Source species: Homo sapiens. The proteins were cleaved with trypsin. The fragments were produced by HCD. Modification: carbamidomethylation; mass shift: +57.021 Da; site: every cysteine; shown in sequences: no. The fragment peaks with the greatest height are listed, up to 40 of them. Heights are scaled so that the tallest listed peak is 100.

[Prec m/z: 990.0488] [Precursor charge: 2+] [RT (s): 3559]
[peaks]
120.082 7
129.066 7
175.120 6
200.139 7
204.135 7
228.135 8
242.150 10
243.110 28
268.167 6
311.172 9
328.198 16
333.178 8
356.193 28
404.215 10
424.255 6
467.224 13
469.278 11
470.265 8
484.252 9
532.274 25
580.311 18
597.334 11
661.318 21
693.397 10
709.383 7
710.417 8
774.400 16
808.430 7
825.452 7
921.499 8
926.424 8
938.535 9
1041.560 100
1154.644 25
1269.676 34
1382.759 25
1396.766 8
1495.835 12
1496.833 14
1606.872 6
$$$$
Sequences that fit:
- GANIQLLDLPGIIEGAAQ[Deamidated]GK 99%
Modified residues: deamidation on Q18; Mass error: +4.8 ppm; Intensity explained: 91%; Protein: Developmentally-regulated GTP-binding protein 2 (DRG2, P55039); Species: Homo sapiens
Assignments: {"y2": 204.135, "y3": 333.178, "y4": 404.215, "y6": 532.274, "y7": 661.318, "y8": 774.400, "y11": 1041.560, "y12": 1154.644, "y13": 1269.676, "y14": 1382.759, "y15": 1495.835, "b2": 129.066, "b3": 243.110, "b4": 356.193, "b5": 484.252, "b6": 597.334, "b7": 710.417, "b8": 825.452, "b9": 938.535, "y16-NH3": 1606.872, "b5-NH3": 467.224, "b6-NH3": 580.311, "b7-NH3": 693.397, "b8-NH3": 808.430, "b9-NH3": 921.499, "a4": 328.198, "NI-CO internal": 200.139, "NI internal": 228.135, "IQ internal": 242.150, "LPG internal": 268.167, "NIQL internal": 469.278, "QLLD internal": 470.265, "y15 13C": 1496.833}